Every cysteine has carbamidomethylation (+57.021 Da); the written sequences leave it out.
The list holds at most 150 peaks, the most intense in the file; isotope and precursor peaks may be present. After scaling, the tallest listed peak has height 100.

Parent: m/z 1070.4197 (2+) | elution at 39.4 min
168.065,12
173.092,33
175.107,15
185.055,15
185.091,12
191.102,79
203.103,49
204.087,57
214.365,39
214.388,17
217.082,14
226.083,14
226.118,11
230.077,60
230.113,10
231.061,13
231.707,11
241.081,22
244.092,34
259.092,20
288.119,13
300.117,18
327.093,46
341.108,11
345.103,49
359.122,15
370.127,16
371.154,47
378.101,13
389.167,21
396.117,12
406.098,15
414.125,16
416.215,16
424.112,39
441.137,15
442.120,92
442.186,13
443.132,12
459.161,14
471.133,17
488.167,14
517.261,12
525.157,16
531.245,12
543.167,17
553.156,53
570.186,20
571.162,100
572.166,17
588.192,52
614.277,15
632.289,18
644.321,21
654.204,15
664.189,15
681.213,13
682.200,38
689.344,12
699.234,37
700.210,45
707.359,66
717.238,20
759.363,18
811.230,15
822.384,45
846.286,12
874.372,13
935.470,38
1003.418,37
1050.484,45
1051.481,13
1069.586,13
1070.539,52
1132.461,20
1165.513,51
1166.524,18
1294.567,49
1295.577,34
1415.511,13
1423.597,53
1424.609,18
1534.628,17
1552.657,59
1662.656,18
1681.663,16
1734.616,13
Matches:
#1 GGDDNEEEEDDLDKTADTTA - 99%
Modified residues: none; Precursor mass error: +0.0 ppm; Matched intensity: 64%; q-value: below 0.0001; Neutral mass: 2138.825 Da; Order not fixed by the main ion series: G1-D3, K14-T15, A16-T18, T19-A20
Explained peaks: y2 +TA (191.10), y7 (707.36), y8 +D (822.38), y9 +L (935.47), y10 +D (1050.48), y11 +D (1165.51), y12 +E (1294.57), y13 +E (1423.60), y14 +E (1552.66), y15 +E (1681.66), b3 +GGD (230.08), b4 +D (345.10), b6 +NE (588.19), b7 +E (717.24), b8 +E (846.29), b15 (1662.66), y2-H2O (173.09), y4-H2O (389.17), y7-H2O (689.34), y14-H2O (1534.63), b4-H2O (327.09), b5-H2O (441.14), b5-NH3 (442.12), b6-H2O (570.19), b6-NH3 (571.16), b7-H2O (699.23), b7-NH3 (700.21), internal TT-CO (175.11), internal TT-H2O (185.09), internal TT (203.10), internal DT (217.08), internal NE-H2O (226.08), internal DD (231.06), internal EE-H2O (241.08), internal NE (244.09), internal EE (259.09), internal TAD (288.12), internal DNE-H2O (341.11), internal DNE (359.12), internal DKTA (416.22), b6-NH3 13C (572.17), y10 13C (1051.48), y11 13C (1166.52), y12 13C (1295.58), y13 13C (1424.61)

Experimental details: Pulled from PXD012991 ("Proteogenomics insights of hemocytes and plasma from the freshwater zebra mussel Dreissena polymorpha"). Origin (species): Dreissena polymorpha. Cleaved with trypsin. Data acquired on Q Exactive.